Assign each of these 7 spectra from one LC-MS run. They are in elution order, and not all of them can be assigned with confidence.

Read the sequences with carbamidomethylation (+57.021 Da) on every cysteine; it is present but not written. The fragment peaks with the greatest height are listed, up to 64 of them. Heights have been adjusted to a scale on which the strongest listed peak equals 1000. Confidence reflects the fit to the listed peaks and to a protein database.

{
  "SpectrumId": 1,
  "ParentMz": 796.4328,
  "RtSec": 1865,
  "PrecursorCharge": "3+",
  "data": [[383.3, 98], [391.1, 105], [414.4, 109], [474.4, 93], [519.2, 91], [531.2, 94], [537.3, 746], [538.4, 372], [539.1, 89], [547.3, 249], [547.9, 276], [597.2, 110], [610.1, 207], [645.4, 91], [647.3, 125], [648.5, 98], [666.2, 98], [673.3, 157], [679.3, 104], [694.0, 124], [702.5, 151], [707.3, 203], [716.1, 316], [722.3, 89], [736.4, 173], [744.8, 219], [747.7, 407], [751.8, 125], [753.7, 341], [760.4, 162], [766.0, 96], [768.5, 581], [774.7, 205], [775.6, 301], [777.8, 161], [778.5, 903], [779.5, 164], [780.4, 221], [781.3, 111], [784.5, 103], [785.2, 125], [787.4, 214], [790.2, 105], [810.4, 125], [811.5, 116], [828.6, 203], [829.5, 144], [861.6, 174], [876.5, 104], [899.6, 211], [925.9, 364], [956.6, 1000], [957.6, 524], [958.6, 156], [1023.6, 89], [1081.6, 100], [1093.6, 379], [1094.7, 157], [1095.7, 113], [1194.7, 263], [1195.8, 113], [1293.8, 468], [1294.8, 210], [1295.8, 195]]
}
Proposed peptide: GRYITALTFGNVHGAYKPGHVK selected as M+1
Probability correct: 98%
Identified fragments:
383.3	y3
537.3	y5
597.2	y11(2+)
716.1	b13(2+)
744.8	b14(2+)
747.7	b21(3+)
775.6	b7
790.2	precursor-18(3+)
828.6	y7
861.6	b16(2+)
876.5	b8
899.6	y8
925.9	b17(2+)
956.6	y9
957.6	y9 M+1
1023.6	b9
1093.6	y10
1094.7	y10 M+1
1194.7	b11
1195.8	b11 M+1
1293.8	b12
1294.8	b12 M+1

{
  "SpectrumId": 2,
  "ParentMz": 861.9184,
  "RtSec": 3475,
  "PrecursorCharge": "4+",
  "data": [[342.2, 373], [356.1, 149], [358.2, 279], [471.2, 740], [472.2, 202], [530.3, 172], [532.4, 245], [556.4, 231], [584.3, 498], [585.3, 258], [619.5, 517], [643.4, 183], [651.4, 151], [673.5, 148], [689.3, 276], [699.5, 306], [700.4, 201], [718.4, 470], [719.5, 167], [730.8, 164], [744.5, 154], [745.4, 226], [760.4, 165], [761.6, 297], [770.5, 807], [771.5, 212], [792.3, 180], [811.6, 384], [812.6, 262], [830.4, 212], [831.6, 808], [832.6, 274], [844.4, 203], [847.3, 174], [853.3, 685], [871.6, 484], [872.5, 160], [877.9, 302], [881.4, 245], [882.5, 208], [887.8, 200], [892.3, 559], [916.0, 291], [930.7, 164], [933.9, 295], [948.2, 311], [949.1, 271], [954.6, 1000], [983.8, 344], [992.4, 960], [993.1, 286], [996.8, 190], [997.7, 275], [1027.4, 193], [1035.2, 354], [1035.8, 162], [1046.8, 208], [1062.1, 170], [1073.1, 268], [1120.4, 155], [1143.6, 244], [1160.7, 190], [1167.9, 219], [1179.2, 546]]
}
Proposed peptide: DILELDATPAANEVQCGWGANHSIHAAQEAVR selected as M+1
Probability correct: 80%
Identified fragments:
342.2	b3
471.2	b4
472.2	b4 M+1
584.3	b5
673.5	y6
699.5	b6
744.5	y7
770.5	b7
771.5	b7 M+1
881.4	y8
892.3	y25(3+)
992.4	b18(2+)
996.8	y18(2+)
1035.2	y29(3+)
1167.9	y21(2+)

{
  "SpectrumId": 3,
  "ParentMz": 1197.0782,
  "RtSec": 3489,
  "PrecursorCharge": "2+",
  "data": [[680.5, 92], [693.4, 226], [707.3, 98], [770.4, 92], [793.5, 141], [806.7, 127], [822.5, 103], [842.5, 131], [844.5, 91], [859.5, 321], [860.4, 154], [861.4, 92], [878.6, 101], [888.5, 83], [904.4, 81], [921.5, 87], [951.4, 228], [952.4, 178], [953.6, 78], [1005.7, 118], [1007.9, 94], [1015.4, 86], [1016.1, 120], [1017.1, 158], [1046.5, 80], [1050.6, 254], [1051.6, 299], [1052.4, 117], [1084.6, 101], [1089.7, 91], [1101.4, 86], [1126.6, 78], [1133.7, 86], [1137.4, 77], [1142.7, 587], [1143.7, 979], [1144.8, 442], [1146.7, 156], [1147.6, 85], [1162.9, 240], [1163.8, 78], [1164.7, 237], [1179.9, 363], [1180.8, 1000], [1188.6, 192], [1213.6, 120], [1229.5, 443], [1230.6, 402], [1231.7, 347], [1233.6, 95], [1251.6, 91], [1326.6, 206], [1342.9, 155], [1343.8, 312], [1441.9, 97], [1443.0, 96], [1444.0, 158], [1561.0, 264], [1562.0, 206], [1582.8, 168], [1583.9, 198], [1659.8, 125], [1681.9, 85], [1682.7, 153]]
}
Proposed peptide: VDYIDESEVLSPADYANHIN[Deamidated]K
Probability correct: 40%
Runners-up: VDYIDESEVLSPADYAN[Deamidated]HINK (35%); VDYIDESEVLSPADYANHINK selected as M+1 (10%)
Deamidation and a 13C precursor both add about 1 Da.
Identified fragments under the best match:
680.5	y6-17
822.5	b7
842.5	y7-18
951.4	b8
1046.5	y9
1050.6	b9
1126.6	y10-17
1143.7	y10
1144.8	y10 M+1
1343.8	y12

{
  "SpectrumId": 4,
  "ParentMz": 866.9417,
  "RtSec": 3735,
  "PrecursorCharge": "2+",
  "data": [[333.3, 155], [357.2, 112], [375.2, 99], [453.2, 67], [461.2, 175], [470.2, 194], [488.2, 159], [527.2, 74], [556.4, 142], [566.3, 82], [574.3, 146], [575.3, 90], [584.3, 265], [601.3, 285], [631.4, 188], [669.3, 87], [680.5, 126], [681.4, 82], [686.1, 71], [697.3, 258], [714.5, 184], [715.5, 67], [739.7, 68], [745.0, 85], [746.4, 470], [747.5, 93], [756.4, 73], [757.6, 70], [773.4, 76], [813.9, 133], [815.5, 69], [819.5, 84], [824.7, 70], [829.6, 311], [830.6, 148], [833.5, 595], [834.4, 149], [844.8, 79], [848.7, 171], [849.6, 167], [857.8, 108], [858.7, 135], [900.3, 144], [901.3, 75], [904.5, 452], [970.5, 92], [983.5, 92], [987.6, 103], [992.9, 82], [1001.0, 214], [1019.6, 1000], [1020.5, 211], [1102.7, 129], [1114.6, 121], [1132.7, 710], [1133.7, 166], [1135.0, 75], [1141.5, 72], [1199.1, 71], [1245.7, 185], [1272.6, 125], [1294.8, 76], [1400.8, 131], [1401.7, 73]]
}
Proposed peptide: LMNEILDASN[Deamidated]GLGASVK
Probability correct: 99%
Identified fragments:
333.3	y3
461.2	y5
470.2	b4-18
488.2	b4
556.4	y6-18
574.3	y6
584.3	b5-17
601.3	b5
631.4	y7
697.3	b6-17
714.5	b6
715.5	b6 M+1
745.0	y15(2+)
746.4	y8
747.5	y8 M+1
815.5	y9-18
829.6	b7
830.6	b7 M+1
833.5	y9
834.4	y9 M+1
900.3	b8
901.3	b8 M+1
904.5	y10
970.5	b9-17
987.6	b9
1019.6	y11
1020.5	y11 M+1
1102.7	b10
1114.6	y12-18
1132.7	y12
1133.7	y12 M+1
1141.5	b11-18
1245.7	y13
1272.6	b12
1400.8	b14
1401.7	b14 M+1

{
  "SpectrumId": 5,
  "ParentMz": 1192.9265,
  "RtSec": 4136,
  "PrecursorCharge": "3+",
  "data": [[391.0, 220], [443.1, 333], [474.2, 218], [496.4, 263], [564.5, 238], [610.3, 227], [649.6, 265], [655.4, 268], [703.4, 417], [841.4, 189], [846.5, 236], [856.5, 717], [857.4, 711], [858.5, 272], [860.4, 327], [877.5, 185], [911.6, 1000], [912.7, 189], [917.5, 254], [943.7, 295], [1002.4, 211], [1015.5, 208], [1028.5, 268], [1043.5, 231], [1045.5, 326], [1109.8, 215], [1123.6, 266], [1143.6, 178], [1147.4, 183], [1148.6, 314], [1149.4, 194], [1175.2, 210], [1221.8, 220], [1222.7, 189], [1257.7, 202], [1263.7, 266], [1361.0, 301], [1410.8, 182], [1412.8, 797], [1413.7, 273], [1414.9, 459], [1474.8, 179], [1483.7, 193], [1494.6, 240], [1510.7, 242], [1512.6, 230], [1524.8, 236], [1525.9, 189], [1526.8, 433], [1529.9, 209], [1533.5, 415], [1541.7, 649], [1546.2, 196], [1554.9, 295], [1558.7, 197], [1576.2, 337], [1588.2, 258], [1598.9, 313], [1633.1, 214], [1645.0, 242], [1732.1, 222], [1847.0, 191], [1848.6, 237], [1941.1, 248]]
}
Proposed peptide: TPLAINSGSGFAFIDHTGDVYPSGFLPIHCGSIK selected as M+1
Probability correct: 85%
Identified fragments:
496.4	b5
564.5	y5
610.3	b6
841.4	b9
856.5	b17-18(2+)
911.6	y8
912.7	y8 M+1
1043.5	y19(2+)
1045.5	b11
1221.8	y22-18(2+)
1263.7	b13
1412.8	y13
1413.7	y13 M+1
1474.8	b15-17 or y28-18(2+)
1483.7	y28(2+)
1576.2	y14
1633.1	y31(2+)
1847.0	y17

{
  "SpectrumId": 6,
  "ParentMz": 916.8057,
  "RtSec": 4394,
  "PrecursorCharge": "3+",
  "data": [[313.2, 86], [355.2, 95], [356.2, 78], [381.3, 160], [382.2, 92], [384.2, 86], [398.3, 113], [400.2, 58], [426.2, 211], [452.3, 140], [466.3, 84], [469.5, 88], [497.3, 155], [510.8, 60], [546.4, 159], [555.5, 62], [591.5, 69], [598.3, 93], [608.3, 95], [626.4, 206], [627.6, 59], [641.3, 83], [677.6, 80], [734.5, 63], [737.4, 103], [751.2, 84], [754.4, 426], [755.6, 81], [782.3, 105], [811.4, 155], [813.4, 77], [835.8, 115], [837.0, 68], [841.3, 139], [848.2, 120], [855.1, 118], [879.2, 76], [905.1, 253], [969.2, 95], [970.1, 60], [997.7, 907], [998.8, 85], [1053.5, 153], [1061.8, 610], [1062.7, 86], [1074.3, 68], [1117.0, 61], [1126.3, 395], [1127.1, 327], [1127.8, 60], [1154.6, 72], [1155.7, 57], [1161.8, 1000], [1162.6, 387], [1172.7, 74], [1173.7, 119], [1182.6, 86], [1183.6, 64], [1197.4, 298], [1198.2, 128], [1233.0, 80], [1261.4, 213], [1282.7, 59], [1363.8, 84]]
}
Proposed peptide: ILGAAAEQGQDLDALVSLAEHVNEAGR selected as M+1
Probability correct: 95%
Identified fragments:
355.2	b4
398.3	a5
426.2	b5
497.3	b6
608.3	b7-18
626.4	b7
641.3	y12(2+)
677.6	b14(2+)
737.4	b8-17
751.2	y21(3+)
754.4	b8
755.6	b8 M+1
782.3	y7
811.4	b9
841.3	y25(3+)
905.1	y17(2+)
969.2	y18(2+)
997.7	y19(2+)
1061.8	y20(2+)
1117.0	y21-18(2+)
1126.3	y21(2+)
1161.8	y22(2+)
1182.6	y11
1183.6	y11 M+1
1197.4	y23(2+)
1261.4	y25(2+)
1282.7	b13

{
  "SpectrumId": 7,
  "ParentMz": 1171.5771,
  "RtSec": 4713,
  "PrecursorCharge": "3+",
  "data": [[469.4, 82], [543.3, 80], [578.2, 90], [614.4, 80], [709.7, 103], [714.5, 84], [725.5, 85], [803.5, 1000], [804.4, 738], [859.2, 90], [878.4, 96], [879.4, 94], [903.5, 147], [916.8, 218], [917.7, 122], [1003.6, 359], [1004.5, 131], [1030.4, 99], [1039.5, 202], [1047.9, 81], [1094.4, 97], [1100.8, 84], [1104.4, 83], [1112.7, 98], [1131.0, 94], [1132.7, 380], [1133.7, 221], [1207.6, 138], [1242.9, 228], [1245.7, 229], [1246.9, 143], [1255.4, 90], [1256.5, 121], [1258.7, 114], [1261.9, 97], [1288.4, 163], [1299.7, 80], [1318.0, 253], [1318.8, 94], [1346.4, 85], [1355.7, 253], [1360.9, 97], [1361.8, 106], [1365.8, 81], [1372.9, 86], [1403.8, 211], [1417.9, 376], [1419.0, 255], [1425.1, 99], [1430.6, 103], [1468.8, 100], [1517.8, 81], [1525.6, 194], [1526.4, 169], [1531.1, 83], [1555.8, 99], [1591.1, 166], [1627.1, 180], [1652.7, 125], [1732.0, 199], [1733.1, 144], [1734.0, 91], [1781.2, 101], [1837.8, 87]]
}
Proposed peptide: M[Oxidation]LAMDEGNPDVVIHEIGGTVGDIESLPFLEAAR selected as M+1
Probability correct: 50%
Runners-up: MLAM[Oxidation]DEGNPDVVIHEIGGTVGDIESLPFLEAAR selected as M+1 (30%); M[Oxidation]LAMDEGN[Deamidated]PDVVIHEIGGTVGDIESLPFLEAAR (5%)
Identified fragments under the best match:
578.2	b5
614.4	y11-18(2+)
709.7	y13(2+)
803.5	y7
878.4	b8
916.8	y8 or y26(3+)
1003.6	y9
1004.5	y9 M+1
1112.7	y21(2+)
1132.7	y10
1133.7	y10 M+1
1245.7	y11
1246.9	y11 M+1
1255.4	b24(2+)
1288.4	b12
1318.0	y25(2+)
1346.4	b26-18(2+)
1360.9	y12
1417.9	y13
1419.0	y13 M+1
1525.6	y29(2+)
1591.1	y30(2+)
1732.0	y17
1733.1	y17 M+1
1837.8	b17

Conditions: Species of origin: Cutibacterium granulosum DSM 20700. Digest: trypsin. How were the spectra acquired? On Orbitrap Fusion Lumos, using CID. Expect fragment mass errors of up to 0.5 m/z.